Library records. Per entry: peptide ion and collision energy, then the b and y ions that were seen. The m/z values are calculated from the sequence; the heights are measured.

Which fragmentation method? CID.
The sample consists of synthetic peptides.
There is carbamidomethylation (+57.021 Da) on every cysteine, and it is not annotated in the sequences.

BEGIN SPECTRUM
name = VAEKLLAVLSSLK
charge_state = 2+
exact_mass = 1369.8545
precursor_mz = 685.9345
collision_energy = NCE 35
|| n || m/z || Relative intensity || Annotation ||
|| 1 || 260.1969 || 2 || y2 ||
|| 2 || 300.1554 || 6 || b3 ||
|| 3 || 323.7103 || 1 || y6^2 ||
|| 4 || 347.2289 || 8 || y3 ||
|| 5 || 359.2289 || 1 || y7^2 ||
|| 6 || 363.2314 || 1 || b7^2 ||
|| 7 || 428.2504 || 13 || b4 ||
|| 8 || 434.2609 || 22 || y4 ||
|| 9 || 469.3077 || 2 || b9^2 ||
|| 10 || 472.3130 || 1 || y9^2 ||
|| 11 || 512.8237 || 1 || b10^2 ||
|| 12 || 536.3604 || 14 || y10^2 ||
|| 13 || 541.3344 || 33 || b5 ||
|| 14 || 547.3450 || 26 || y5 ||
|| 15 || 556.3397 || 2 || b11^2 ||
|| 16 || 600.8817 || 10 || y11^2 ||
|| 17 || 612.8817 || 2 || b12^2 ||
|| 18 || 636.4003 || 14 || y12^2 ||
|| 19 || 646.4134 || 31 || y6 ||
|| 20 || 654.4185 || 30 || b6 ||
|| 21 || 717.4505 || 65 || y7 ||
|| 22 || 725.4556 || 15 || b7 ||
|| 23 || 824.5240 || 18 || b8 ||
|| 24 || 830.5346 || 100 || y8 ||
|| 25 || 937.6081 || 15 || b9 ||
|| 26 || 943.6187 || 79 || y9 ||
|| 27 || 1024.6401 || 7 || b10 ||
|| 28 || 1071.7136 || 13 || y10 ||
|| 29 || 1111.6721 || 3 || b11 ||
|| 30 || 1200.7562 || 6 || y11 ||
|| 31 || 1224.7562 || 3 || b12 ||
|| 32 || 1271.7933 || 1 || y12 ||
END SPECTRUM

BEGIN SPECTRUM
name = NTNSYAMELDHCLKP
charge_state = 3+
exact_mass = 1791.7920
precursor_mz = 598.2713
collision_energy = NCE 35
|| n || m/z || Relative intensity || Annotation ||
|| 1 || 216.0979 || 6 || b2 ||
|| 2 || 244.1656 || 3 || y2 ||
|| 3 || 259.1438 || 1 || y4^2 ||
|| 4 || 327.6732 || 3 || y5^2 ||
|| 5 || 330.1408 || 1 || b3 ||
|| 6 || 357.2496 || 1 || y3 ||
|| 7 || 385.1867 || 1 || y6^2 ||
|| 8 || 417.1729 || 1 || b4 ||
|| 9 || 441.7287 || 1 || y7^2 ||
|| 10 || 506.2500 || 2 || y8^2 ||
|| 11 || 517.2803 || 2 || y4 ||
|| 12 || 638.7668 || 1 || b11^2 ||
|| 13 || 651.2733 || 1 || b6 ||
|| 14 || 654.3392 || 2 || y5 ||
|| 15 || 688.8205 || 14 || y11^2 ||
|| 16 || 718.7821 || 1 || b12^2 ||
|| 17 || 732.3365 || 31 || y12^2 ||
|| 18 || 769.3661 || 2 || y6 ||
|| 19 || 775.3242 || 3 || b13^2 ||
|| 20 || 782.3138 || 1 || b7 ||
|| 21 || 789.3580 || 100 || y13^2 ||
|| 22 || 839.8818 || 11 || y14^2 ||
|| 23 || 882.4502 || 1 || y7 ||
|| 24 || 911.3564 || 1 || b8 ||
|| 25 || 1011.4928 || 1 || y8 ||
|| 26 || 1024.4404 || 1 || b9 ||
|| 27 || 1139.4674 || 1 || b10 ||
|| 28 || 1142.5333 || 1 || y9 ||
|| 29 || 1213.5704 || 1 || y10 ||
|| 30 || 1436.5569 || 1 || b12 ||
|| 31 || 1463.6658 || 1 || y12 ||
|| 32 || 1549.6410 || 1 || b13 ||
END SPECTRUM

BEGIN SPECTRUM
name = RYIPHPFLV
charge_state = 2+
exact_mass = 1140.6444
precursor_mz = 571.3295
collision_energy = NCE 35
|| n || m/z || Relative intensity || Annotation ||
|| 1 || 231.1703 || 2 || y2 ||
|| 2 || 265.6579 || 1 || b4^2 ||
|| 3 || 320.1717 || 2 || b2 ||
|| 4 || 334.1874 || 9 || b5^2 ||
|| 5 || 378.2387 || 1 || y3 ||
|| 6 || 382.7137 || 5 || b6^2 ||
|| 7 || 433.2558 || 10 || b3 ||
|| 8 || 456.2480 || 72 || b7^2 ||
|| 9 || 475.2915 || 32 || y4 ||
|| 10 || 493.2789 || 1 || y8^2 ||
|| 11 || 512.7900 || 100 || b8^2 ||
|| 12 || 530.3085 || 2 || b4 ||
|| 13 || 612.3504 || 1 || y5 ||
|| 14 || 667.3674 || 69 || b5 ||
|| 15 || 709.4032 || 7 || y6 ||
|| 16 || 764.4202 || 1 || b6 ||
|| 17 || 822.4872 || 1 || y7 ||
|| 18 || 911.4886 || 1 || b7 ||
|| 19 || 985.5505 || 1 || y8 ||
|| 20 || 1024.5728 || 1 || b8 ||
END SPECTRUM

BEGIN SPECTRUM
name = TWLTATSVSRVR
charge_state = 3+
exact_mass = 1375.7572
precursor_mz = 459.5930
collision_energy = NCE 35
|| n || m/z || Relative intensity || Annotation ||
|| 1 || 137.5973 || 1 || y2^2 ||
|| 2 || 175.1190 || 2 || y1 ||
|| 3 || 259.1639 || 1 || y4^2 ||
|| 4 || 274.1874 || 1 || y2 ||
|| 5 || 288.1343 || 90 || b2 ||
|| 6 || 308.6981 || 1 || y5^2 ||
|| 7 || 352.2141 || 1 || y6^2 ||
|| 8 || 401.2183 || 12 || b3 ||
|| 9 || 402.7379 || 8 || y7^2 ||
|| 10 || 430.2885 || 1 || y3 ||
|| 11 || 438.2565 || 19 || y8^2 ||
|| 12 || 488.7803 || 100 || y9^2 ||
|| 13 || 502.2660 || 2 || b4 ||
|| 14 || 517.3205 || 1 || y4 ||
|| 15 || 552.2958 || 1 || b10^2 ||
|| 16 || 573.3031 || 2 || b5 ||
|| 17 || 601.8300 || 1 || b11^2 ||
|| 18 || 616.3889 || 2 || y5 ||
|| 19 || 638.3621 || 15 || y11^2 ||
|| 20 || 674.3508 || 1 || b6 ||
|| 21 || 703.4210 || 3 || y6 ||
|| 22 || 761.3828 || 1 || b7 ||
|| 23 || 804.4686 || 1 || y7 ||
|| 24 || 860.4512 || 1 || b8 ||
|| 25 || 875.5057 || 1 || y8 ||
|| 26 || 976.5534 || 1 || y9 ||
END SPECTRUM

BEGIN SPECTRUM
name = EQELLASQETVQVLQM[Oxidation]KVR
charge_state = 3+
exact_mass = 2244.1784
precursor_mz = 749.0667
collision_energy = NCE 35
|| n || m/z || Relative intensity || Annotation ||
|| 1 || 258.1085 || 1 || b2 ||
|| 2 || 274.1874 || 1 || y2 ||
|| 3 || 275.1625 || 1 || y4^2 ||
|| 4 || 339.1918 || 1 || y5^2 ||
|| 5 || 387.1510 || 1 || b3 ||
|| 6 || 395.7338 || 1 || y6^2 ||
|| 7 || 402.2823 || 1 || y3 ||
|| 8 || 445.2680 || 1 || y7^2 ||
|| 9 || 500.2351 || 1 || b4 ||
|| 10 || 509.2973 || 1 || y8^2 ||
|| 11 || 549.3177 || 1 || y4 ||
|| 12 || 558.8315 || 1 || y9^2 ||
|| 13 || 609.3553 || 1 || y10^2 ||
|| 14 || 613.3192 || 1 || b5 ||
|| 15 || 673.8766 || 4 || y11^2 ||
|| 16 || 677.3763 || 1 || y5 ||
|| 17 || 684.3563 || 2 || b6 ||
|| 18 || 737.9059 || 8 || y12^2 ||
|| 19 || 771.3883 || 1 || b7 ||
|| 20 || 781.4219 || 42 || y13^2 ||
|| 21 || 790.4604 || 1 || y6 ||
|| 22 || 816.9406 || 100 || y14^2 ||
|| 23 || 873.4825 || 55 || y15^2 ||
|| 24 || 889.5288 || 1 || y7 ||
|| 25 || 930.0246 || 13 || y16^2 ||
|| 26 || 986.5064 || 1 || b17^2 ||
|| 27 || 994.5459 || 18 || y17^2 ||
|| 28 || 1017.5873 || 1 || y8 ||
|| 29 || 1028.4895 || 1 || b9 ||
|| 30 || 1058.5752 || 1 || y18^2 ||
|| 31 || 1116.6558 || 1 || y9 ||
|| 32 || 1129.5371 || 1 || b10 ||
|| 33 || 1217.7035 || 1 || y10 ||
|| 34 || 1228.6056 || 1 || b11 ||
|| 35 || 1346.7461 || 1 || y11 ||
|| 36 || 1455.7325 || 1 || b13 ||
|| 37 || 1568.8167 || 1 || b14 ||
END SPECTRUM

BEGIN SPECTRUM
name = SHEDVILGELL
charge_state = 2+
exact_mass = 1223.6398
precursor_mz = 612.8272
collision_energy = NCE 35
|| n || m/z || Relative intensity || Annotation ||
|| 1 || 225.0982 || 1 || b2 ||
|| 2 || 245.1860 || 14 || y2 ||
|| 3 || 284.6217 || 1 || b5^2 ||
|| 4 || 354.1408 || 1 || b3 ||
|| 5 || 374.2286 || 1 || y3 ||
|| 6 || 397.7058 || 1 || b7^2 ||
|| 7 || 426.2165 || 1 || b8^2 ||
|| 8 || 431.2500 || 10 || y4 ||
|| 9 || 469.1678 || 2 || b4 ||
|| 10 || 490.7378 || 30 || b9^2 ||
|| 11 || 544.3341 || 18 || y5 ||
|| 12 || 547.2798 || 100 || b10^2 ||
|| 13 || 568.2361 || 10 || b5 ||
|| 14 || 569.3112 || 3 || y10^2 ||
|| 15 || 657.4182 || 7 || y6 ||
|| 16 || 681.3203 || 19 || b6 ||
|| 17 || 756.4866 || 1 || y7 ||
|| 18 || 794.4043 || 22 || b7 ||
|| 19 || 851.4258 || 4 || b8 ||
|| 20 || 871.5135 || 1 || y8 ||
|| 21 || 980.4683 || 53 || b9 ||
|| 22 || 1000.5561 || 1 || y9 ||
|| 23 || 1093.5524 || 7 || b10 ||
END SPECTRUM

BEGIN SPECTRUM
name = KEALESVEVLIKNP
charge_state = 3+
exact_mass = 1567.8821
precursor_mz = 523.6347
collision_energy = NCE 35
|| n || m/z || Relative intensity || Annotation ||
|| 1 || 165.0946 || 1 || b3^2 ||
|| 2 || 230.1135 || 10 || y2 ||
|| 3 || 236.1499 || 1 || y4^2 ||
|| 4 || 258.1448 || 1 || b2 ||
|| 5 || 286.1579 || 1 || b5^2 ||
|| 6 || 292.6920 || 2 || y5^2 ||
|| 7 || 329.1819 || 1 || b3 ||
|| 8 || 342.2262 || 4 || y6^2 ||
|| 9 || 358.2085 || 7 || y3 ||
|| 10 || 379.2082 || 1 || b7^2 ||
|| 11 || 406.7475 || 2 || y7^2 ||
|| 12 || 442.2660 || 3 || b4 ||
|| 13 || 443.7295 || 4 || b8^2 ||
|| 14 || 456.2816 || 2 || y8^2 ||
|| 15 || 471.2926 || 22 || y4 ||
|| 16 || 493.2637 || 17 || b9^2 ||
|| 17 || 499.7977 || 2 || y9^2 ||
|| 18 || 549.8057 || 13 || b10^2 ||
|| 19 || 564.3190 || 1 || y10^2 ||
|| 20 || 571.3086 || 2 || b5 ||
|| 21 || 584.3766 || 16 || y5 ||
|| 22 || 606.3477 || 8 || b11^2 ||
|| 23 || 620.8610 || 1 || y11^2 ||
|| 24 || 656.3796 || 1 || y12^2 ||
|| 25 || 658.3406 || 1 || b6 ||
|| 26 || 670.3952 || 34 || b12^2 ||
|| 27 || 683.4450 || 3 || y6 ||
|| 28 || 720.9009 || 2 || y13^2 ||
|| 29 || 727.4167 || 100 || b13^2 ||
|| 30 || 757.4091 || 3 || b7 ||
|| 31 || 812.4876 || 11 || y7 ||
|| 32 || 886.4517 || 3 || b8 ||
|| 33 || 911.5560 || 1 || y8 ||
|| 34 || 985.5201 || 5 || b9 ||
|| 35 || 998.5881 || 1 || y9 ||
|| 36 || 1098.6041 || 1 || b10 ||
|| 37 || 1211.6882 || 8 || b11 ||
|| 38 || 1339.7832 || 1 || b12 ||
END SPECTRUM

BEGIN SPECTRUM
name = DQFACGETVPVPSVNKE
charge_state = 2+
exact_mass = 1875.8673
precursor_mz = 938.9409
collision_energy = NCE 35
|| n || m/z || Relative intensity || Annotation ||
|| 1 || 276.1554 || 1 || y2 ||
|| 2 || 390.1983 || 4 || y3 ||
|| 3 || 391.1612 || 3 || b3 ||
|| 4 || 435.2400 || 1 || y8^2 ||
|| 5 || 462.1983 || 3 || b4 ||
|| 6 || 489.2667 || 2 || y4 ||
|| 7 || 535.2980 || 1 || y10^2 ||
|| 8 || 576.2988 || 2 || y5 ||
|| 9 || 622.2290 || 3 || b5 ||
|| 10 || 628.3301 || 1 || y12^2 ||
|| 11 || 673.3515 || 100 || y6 ||
|| 12 || 679.2504 || 1 || b6 ||
|| 13 || 708.3454 || 1 || y13^2 ||
|| 14 || 743.8640 || 1 || y14^2 ||
|| 15 || 772.4199 || 2 || y7 ||
|| 16 || 808.2930 || 6 || b7 ||
|| 17 || 817.3981 || 11 || y15^2 ||
|| 18 || 865.4143 || 1 || b16^2 ||
|| 19 || 869.4727 || 99 || y8 ||
|| 20 || 881.4274 || 2 || y16^2 ||
|| 21 || 909.3407 || 8 || b8 ||
|| 22 || 968.5411 || 10 || y9 ||
|| 23 || 1008.4091 || 45 || b9 ||
|| 24 || 1069.5887 || 7 || y10 ||
|| 25 || 1105.4619 || 1 || b10 ||
|| 26 || 1198.6313 || 2 || y11 ||
|| 27 || 1204.5303 || 41 || b11 ||
|| 28 || 1255.6528 || 10 || y12 ||
|| 29 || 1301.5830 || 1 || b12 ||
|| 30 || 1388.6151 || 3 || b13 ||
|| 31 || 1415.6835 || 9 || y13 ||
|| 32 || 1486.7206 || 4 || y14 ||
|| 33 || 1487.6835 || 9 || b14 ||
|| 34 || 1601.7264 || 1 || b15 ||
|| 35 || 1633.7891 || 1 || y15 ||
END SPECTRUM

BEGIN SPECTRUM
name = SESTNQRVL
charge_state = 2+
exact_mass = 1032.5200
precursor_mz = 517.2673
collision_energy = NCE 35
|| n || m/z || Relative intensity || Annotation ||
|| 1 || 217.0819 || 38 || b2 ||
|| 2 || 231.1703 || 10 || y2 ||
|| 3 || 258.1686 || 1 || y4^2 ||
|| 4 || 304.1139 || 8 || b3 ||
|| 5 || 315.1901 || 1 || y5^2 ||
|| 6 || 365.7140 || 1 || y6^2 ||
|| 7 || 387.2714 || 32 || y3 ||
|| 8 || 402.1858 || 16 || b7^2 ||
|| 9 || 405.1616 || 2 || b4 ||
|| 10 || 409.2299 || 46 || y7^2 ||
|| 11 || 451.7200 || 100 || b8^2 ||
|| 12 || 473.7513 || 3 || y8^2 ||
|| 13 || 515.3300 || 1 || y4 ||
|| 14 || 629.3729 || 27 || y5 ||
|| 15 || 647.2631 || 6 || b6 ||
|| 16 || 730.4206 || 16 || y6 ||
|| 17 || 803.3642 || 21 || b7 ||
|| 18 || 817.4526 || 96 || y7 ||
|| 19 || 902.4326 || 10 || b8 ||
|| 20 || 946.4952 || 1 || y8 ||
END SPECTRUM

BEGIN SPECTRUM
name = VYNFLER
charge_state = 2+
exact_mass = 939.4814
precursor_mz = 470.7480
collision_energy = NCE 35
|| n || m/z || Relative intensity || Annotation ||
|| 1 || 175.1190 || 3 || y1 ||
|| 2 || 263.1390 || 25 || b2 ||
|| 3 || 282.6606 || 1 || y4^2 ||
|| 4 || 304.1616 || 8 || y2 ||
|| 5 || 339.6821 || 3 || y5^2 ||
|| 6 || 377.1819 || 9 || b3 ||
|| 7 || 417.2456 || 15 || y3 ||
|| 8 || 421.2138 || 4 || y6^2 ||
|| 9 || 524.2504 || 5 || b4 ||
|| 10 || 564.3140 || 20 || y4 ||
|| 11 || 637.3344 || 3 || b5 ||
|| 12 || 678.3569 || 100 || y5 ||
|| 13 || 766.3770 || 2 || b6 ||
|| 14 || 841.4203 || 10 || y6 ||
END SPECTRUM